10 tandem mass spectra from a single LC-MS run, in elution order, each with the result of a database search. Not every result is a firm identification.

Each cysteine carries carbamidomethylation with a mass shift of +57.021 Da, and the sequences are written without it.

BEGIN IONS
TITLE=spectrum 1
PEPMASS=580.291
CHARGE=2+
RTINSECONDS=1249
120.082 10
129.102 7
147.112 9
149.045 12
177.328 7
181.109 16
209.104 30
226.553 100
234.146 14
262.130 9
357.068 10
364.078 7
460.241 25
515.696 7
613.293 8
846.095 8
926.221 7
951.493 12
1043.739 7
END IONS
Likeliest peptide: HAASVFSPESK
Probability: 90%
Mods: none
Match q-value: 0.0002
Observed mass: 1158.567 Da
Residues the ladder does not order: H1-A2, A3-S7, P8-E9
Fragment annotation:
  120.082 imm(F)
  129.102 y1-H2O
  147.112 y1
  181.109 a2
  209.104 b2
  234.146 y2
  262.130 b3-H2O
  460.241 y4

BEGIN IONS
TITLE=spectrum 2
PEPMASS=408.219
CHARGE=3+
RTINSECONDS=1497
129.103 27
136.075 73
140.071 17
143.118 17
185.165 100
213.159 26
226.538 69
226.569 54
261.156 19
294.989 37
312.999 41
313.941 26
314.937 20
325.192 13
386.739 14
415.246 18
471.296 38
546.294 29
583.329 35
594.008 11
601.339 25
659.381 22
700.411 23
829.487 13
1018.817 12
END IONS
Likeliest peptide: ETYGLINKER
Probability: 90%
Mods: none
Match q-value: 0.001
Observed mass: 1221.635 Da
Residues the ladder does not order: E1-Y3, N7-R10
Fragment annotation:
  136.075 imm(Y)
  386.739 y6 2+
  415.246 y7 2+
  546.294 y4
  659.381 y5
  829.487 y7

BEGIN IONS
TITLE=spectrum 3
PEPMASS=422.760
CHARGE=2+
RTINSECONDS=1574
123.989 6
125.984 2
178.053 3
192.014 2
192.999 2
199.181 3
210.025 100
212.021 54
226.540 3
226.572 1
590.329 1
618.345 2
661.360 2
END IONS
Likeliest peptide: LIVTEAAK
Probability: 60%
Observed mass: 843.505 Da
Fragment annotation:
  199.181 a2
  618.345 y6

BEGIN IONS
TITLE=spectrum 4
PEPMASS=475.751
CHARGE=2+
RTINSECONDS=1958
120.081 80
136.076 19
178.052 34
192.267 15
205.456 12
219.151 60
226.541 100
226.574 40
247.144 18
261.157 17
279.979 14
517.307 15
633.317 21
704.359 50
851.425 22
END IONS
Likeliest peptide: VFADGSLGGK
Probability: 90%
Mods: none
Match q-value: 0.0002
Observed mass: 949.487 Da
Residues the ladder does not order: D4-L7, G8-K10
Fragment annotation:
  120.081 imm(F)
  219.151 a2
  247.144 b2
  261.157 y3
  633.317 y7
  704.359 y8
  851.425 y9

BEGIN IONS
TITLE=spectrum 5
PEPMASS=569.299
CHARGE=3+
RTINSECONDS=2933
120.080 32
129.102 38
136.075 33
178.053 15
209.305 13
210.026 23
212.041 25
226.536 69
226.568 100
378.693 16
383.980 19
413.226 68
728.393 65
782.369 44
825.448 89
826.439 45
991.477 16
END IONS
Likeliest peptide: FEKYDVVPPNIQEK
Probability: 60%
Observed mass: 1704.875 Da
Fragment annotation:
  120.080 imm(F)
  129.102 y1-H2O
  136.075 imm(Y)
  413.226 y7 2+
  728.393 y6
  782.369 b6
  825.448 y7

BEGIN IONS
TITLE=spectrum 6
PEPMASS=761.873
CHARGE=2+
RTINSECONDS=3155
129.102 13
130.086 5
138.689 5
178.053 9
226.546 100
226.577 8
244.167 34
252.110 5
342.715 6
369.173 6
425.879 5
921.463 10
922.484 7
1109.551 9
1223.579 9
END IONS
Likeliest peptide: EGINSTSQIFSDPK
Probability: 90%
Mods: none
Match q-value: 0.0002
Observed mass: 1521.731 Da
Residues the ladder does not order: E1-I3, S5-T6, S7-D12, P13-K14
Fragment annotation:
  129.102 y1-H2O
  130.086 y1-NH3
  244.167 y2
  921.463 y8
  1109.551 y10
  1223.579 y11

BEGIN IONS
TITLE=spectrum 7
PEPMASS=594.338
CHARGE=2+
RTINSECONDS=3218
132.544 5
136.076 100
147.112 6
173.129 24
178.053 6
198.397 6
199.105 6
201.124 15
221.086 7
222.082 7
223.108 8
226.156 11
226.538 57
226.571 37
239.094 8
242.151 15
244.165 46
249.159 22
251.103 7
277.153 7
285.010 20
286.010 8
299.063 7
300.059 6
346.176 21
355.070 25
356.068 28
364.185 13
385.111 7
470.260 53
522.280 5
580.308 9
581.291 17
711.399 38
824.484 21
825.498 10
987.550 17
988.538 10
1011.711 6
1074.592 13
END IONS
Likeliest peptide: LSYILQPEPK
Probability: 99%
Mods: none
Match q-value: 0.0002
Observed mass: 1186.661 Da
Residues the ladder does not order: L5-Q6, P7-E8
Fragment annotation:
  136.076 imm(Y)
  147.112 y1
  173.129 a2
  201.124 b2
  223.108 internal-SY-CO
  226.156 y2-H2O
  242.151 internal-LQ
  244.165 y2
  249.159 internal-YI-CO
  251.103 internal-SY
  277.153 internal-YI
  346.176 b3-H2O
  364.185 b3
  470.260 y4
  580.308 y5-H2O
  581.291 y5-NH3
  711.399 y6
  824.484 y7
  987.550 y8
  1074.592 y9

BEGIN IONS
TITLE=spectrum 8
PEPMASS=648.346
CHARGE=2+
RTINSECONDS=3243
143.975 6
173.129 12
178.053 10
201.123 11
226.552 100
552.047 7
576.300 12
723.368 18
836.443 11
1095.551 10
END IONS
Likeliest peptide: ISSTALFTNDVK
Probability: 90%
Mods: none
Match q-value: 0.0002
Observed mass: 1294.677 Da
Residues the ladder does not order: I1-S2, S3-A5, T8-K12
Fragment annotation:
  173.129 a2
  201.123 b2
  576.300 y5
  723.368 y6
  836.443 y7
  1095.551 y10

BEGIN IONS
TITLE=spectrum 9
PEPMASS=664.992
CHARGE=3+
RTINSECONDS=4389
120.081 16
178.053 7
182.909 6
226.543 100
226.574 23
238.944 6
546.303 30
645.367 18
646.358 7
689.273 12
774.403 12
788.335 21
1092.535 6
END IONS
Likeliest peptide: AHAYDMVINGFEVGGGSIR
Probability: 90%
Mods: none
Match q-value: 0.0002
Observed mass: 1991.954 Da
Residues the ladder does not order: A1-M6, N9-F11, G14-R19
Fragment annotation:
  120.081 imm(F)
  546.303 y6
  645.367 y7
  689.273 b6
  774.403 y8
  788.335 b7
  1092.535 y11

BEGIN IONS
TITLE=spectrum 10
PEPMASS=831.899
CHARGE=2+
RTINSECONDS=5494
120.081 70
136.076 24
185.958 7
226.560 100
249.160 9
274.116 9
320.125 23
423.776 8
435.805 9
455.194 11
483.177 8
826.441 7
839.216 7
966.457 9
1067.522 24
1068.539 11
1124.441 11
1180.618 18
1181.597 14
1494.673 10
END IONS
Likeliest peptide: GDFYLTDDEFSIIK
Probability: 60%
Observed mass: 1661.783 Da
Fragment annotation:
  120.081 imm(F)
  136.076 imm(Y)
  320.125 b3
  1067.522 y9
  1180.618 y10

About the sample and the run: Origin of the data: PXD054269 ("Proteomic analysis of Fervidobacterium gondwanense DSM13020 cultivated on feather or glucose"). Sample source (organism): Fervidobacterium gondwanense DSM 13020. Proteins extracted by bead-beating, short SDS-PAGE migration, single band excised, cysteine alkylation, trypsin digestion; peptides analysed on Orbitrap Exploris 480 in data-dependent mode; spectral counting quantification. Conditions of this sample: strain: DSM 13020; genome: CP126501. The peptides come from proteins digested with trypsin. The mass spectrometer used for acquisition was Orbitrap Exploris 480.